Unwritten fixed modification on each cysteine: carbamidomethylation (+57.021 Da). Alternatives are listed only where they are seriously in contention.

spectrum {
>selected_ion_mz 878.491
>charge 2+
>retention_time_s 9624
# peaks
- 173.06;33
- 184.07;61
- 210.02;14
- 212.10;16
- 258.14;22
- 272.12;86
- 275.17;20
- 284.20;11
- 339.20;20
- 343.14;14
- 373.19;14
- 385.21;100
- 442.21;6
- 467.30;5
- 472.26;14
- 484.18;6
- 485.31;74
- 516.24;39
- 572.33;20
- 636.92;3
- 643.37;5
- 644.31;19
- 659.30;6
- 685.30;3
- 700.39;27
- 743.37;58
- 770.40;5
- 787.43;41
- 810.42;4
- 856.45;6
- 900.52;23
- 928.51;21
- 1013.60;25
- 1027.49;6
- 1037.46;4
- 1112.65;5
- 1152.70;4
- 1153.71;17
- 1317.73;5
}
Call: (+43.01)-EVLMQVILSGASPLQK
P(correct): 0.45
Also possible: (+43.01)-EVLMQVLLSGASPLQK 0.45
Assigned peaks (first sequence):
385.21,b3+
272.12,b2+
485.31,y4+
743.37,b6+
787.43,y8+
516.24,b4+
173.06,b1+
700.39,y7+
1013.60,y10+
900.52,y9+
258.14,y2-NH3+
572.33,y5+
339.20,internal PLQ
275.17,y2+
644.31,b5+
472.26,internal VLMQ
373.19,internal LMQ
856.45,b7+
1112.65,y11+
770.40,y8-NH3+
467.30,y4-H2O+
643.37,y6+

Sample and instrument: Taxon: Salmo salar. Experimental condition: material: blood plasma. Enzymatic digestion was performed using trypsin. Mass spectrometer used: Q Exactive.